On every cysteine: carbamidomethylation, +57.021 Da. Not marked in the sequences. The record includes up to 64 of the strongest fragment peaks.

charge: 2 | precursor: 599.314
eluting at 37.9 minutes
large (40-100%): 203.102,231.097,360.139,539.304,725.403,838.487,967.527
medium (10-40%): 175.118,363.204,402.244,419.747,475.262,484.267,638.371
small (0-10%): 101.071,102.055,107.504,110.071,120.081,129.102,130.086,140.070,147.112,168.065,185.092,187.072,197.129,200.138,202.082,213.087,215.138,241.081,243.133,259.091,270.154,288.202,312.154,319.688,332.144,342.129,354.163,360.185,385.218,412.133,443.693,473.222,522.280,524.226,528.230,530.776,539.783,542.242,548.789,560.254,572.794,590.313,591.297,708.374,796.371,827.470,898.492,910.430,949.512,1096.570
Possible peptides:
  TEELSVHNIR: very high, 99%
Modified residues: none
Matched intensity: 88%
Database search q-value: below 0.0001
Precursor neutral mass: 1196.613 Da
Annotated peaks: 102.055 is imm E, 110.071 is imm H, 175.118 is y1, 203.102 is a2, 213.087 is b2-H2O, 215.138 is int. EL-CO, 231.097 is b2, 241.081 is int. EE-H2O, 243.133 is int. EL, 259.091 is int. EE, 288.202 is y2, 319.688 is y5 2+, 332.144 is a3, 342.129 is b3-H2O, 360.139 is b3, 363.204 is y6 2+, 385.218 is y3-NH3, 402.244 is y3, 419.747 is y7 2+, 473.222 is b4, 475.262 is y8-H2O 2+, 484.267 is y8 2+, 522.280 is y4-NH3, 539.304 is y4, 539.783 is y9-H2O 2+, 542.242 is b5-H2O, 548.789 is y9 2+, 560.254 is b5, 590.313 is precursor-H2O 2+, 638.371 is y5, 708.374 is y6-NH3, 725.403 is y6, 838.487 is y7, 910.430 is b8, 949.512 is y8-H2O, 967.527 is y8, 1096.570 is y9

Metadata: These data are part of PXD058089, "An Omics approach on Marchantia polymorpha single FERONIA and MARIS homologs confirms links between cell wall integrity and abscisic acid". The sample was sourced from Marchantia polymorpha. Sample conditions: run type: fraction series; material: thallus with rhizoids; pooled conditions: Tak-1, Tak-2, Mpfer-1, Mpmri-1; extract: strong cation exchange fractionation; fraction: SCX fraction 8. Digestion: trypsin. The instrument was Q Exactive Plus, and the fragmentation method was HCD.